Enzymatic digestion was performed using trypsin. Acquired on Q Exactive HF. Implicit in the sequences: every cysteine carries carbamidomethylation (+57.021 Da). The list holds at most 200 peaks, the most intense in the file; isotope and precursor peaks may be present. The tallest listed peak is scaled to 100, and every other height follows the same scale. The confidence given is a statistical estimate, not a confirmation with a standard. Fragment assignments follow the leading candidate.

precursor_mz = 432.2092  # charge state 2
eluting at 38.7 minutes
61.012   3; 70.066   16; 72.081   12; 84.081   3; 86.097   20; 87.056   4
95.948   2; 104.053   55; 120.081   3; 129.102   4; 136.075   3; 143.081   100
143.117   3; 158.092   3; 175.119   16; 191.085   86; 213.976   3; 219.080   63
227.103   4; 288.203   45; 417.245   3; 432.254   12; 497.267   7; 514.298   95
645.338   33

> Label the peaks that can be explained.
514.298 y4; 191.085 a2; 219.080 b2; 104.053 immonium M; 288.203 y2; 645.338 y5; 86.097 immonium L/I; 175.119 y1; 70.066 immonium P; 497.267 y4-NH3; 227.103 internal-PE; 158.092 y1-NH3; 417.245 y3

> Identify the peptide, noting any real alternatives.
SMMPEIR
Posterior probability: 99%

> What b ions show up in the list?
b2.

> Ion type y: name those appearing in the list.
y1, y2, y3, y4 and y5.

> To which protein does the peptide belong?
Glycerol kinase (glpK, A0A147EXN0, Microbacterium testaceum), residues 213 to 219; the same sequence is also encoded elsewhere (other genes: 1).